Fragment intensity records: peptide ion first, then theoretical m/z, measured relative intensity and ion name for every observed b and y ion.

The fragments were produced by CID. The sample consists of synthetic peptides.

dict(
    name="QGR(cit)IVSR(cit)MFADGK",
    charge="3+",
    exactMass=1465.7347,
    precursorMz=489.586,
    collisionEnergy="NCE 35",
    peakList={147.113: (10, "y1"), 204.134: (50, "y2"), 228.632: (20, "b4^2"), 269.137: (180, "y5^2"), 278.166: (20, "b5^2"), 319.161: (180, "y3"), 334.657: (270, "y6^2"), 343.172: (50, "b3"), 390.198: (420, "y4"), 400.225: (140, "b7^2"), 413.200: (70, "y7^2"), 456.257: (10, "b4"), 456.716: (390, "y8^2"), 465.745: (130, "b8^2"), 537.267: (999, "y5"), 539.279: (90, "b9^2"), 555.325: (40, "b5"), 562.792: (10, "y10^2"), 574.798: (50, "b10^2"), 632.311: (90, "b11^2"), 641.335: (30, "y11^2"), 642.357: (40, "b6"), 660.822: (20, "b12^2"), 668.307: (559, "y6"), 669.845: (80, "y12^2"), 799.442: (20, "b7"), 825.392: (20, "y7"), 912.424: (90, "y8")}
)

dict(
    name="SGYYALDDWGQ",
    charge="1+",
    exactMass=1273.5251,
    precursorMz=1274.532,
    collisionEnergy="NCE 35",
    peakList={390.177: (10, "y3"), 471.187: (20, "b4"), 505.204: (10, "y4"), 542.225: (100, "b5"), 620.231: (50, "y5"), 655.309: (160, "b6"), 733.315: (130, "y6"), 770.336: (200, "b7"), 804.352: (130, "y7"), 885.362: (290, "b8"), 967.416: (120, "y8"), 1071.442: (999, "b9"), 1128.463: (440, "b10"), 1130.479: (50, "y9")}
)